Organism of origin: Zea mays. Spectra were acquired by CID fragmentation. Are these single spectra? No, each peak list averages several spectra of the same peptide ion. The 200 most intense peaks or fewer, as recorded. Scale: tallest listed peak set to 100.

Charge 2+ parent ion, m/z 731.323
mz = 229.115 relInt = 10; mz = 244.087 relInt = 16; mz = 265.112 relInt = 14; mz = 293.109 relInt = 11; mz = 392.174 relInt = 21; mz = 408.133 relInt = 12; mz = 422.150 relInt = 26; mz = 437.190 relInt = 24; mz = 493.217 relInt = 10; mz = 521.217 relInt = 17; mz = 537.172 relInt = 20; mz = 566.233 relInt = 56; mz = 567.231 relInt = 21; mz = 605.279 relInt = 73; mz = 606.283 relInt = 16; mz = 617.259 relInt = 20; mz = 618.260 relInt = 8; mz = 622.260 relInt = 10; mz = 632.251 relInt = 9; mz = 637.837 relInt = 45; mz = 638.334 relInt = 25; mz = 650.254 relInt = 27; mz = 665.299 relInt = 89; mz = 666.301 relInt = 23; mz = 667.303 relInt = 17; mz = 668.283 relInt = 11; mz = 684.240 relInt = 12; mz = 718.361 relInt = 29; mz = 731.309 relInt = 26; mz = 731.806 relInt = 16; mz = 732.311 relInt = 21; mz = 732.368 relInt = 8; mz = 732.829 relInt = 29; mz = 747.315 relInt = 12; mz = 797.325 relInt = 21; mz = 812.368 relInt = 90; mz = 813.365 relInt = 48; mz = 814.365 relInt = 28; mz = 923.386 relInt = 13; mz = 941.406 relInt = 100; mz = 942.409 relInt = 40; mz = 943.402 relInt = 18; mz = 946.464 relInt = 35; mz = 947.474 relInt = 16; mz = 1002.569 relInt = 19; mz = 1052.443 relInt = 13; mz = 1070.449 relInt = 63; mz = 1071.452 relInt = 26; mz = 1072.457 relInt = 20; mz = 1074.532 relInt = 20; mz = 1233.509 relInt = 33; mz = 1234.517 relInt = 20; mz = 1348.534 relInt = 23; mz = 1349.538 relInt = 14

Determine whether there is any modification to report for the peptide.
No modifications to list.

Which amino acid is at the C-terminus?
Arginine [R].

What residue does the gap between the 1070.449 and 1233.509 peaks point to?
That is a gap of 163.060, so it matches tyrosine (Y) (residue mass 163.063).

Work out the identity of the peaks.
y3	437.190
y4	566.233
y5	665.299
y6	812.368
y7	941.406
y8	1070.449
y9	1233.509
y9++	617.259
y10	1348.534
b2	229.115
b3	392.174
b4	521.217
b5	650.254
b6	797.325
y8-H2O	1052.443
b5-H2O	632.251
a4	493.217
a5	622.260
prec++	731.309
int YE-CO	265.112
int YE	293.109
int DYE	408.133
int YEE	422.150
int DYEE	537.172
y4 M+1	567.231
y5 M+1	666.301
y5 M+2	667.303
prec++ M+1	731.806
prec++ M+2	732.311
y6 M+1	813.365
y6 M+2	814.365
y7 M+1	942.409
y7 M+2	943.402
y8 M+1	1071.452
y8 M+2	1072.457
y9 M+1	1234.517
y10 M+1	1349.538

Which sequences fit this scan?
IDYEEFVEMMR - almost certain

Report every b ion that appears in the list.
b2, b3, b4, b5 and b6.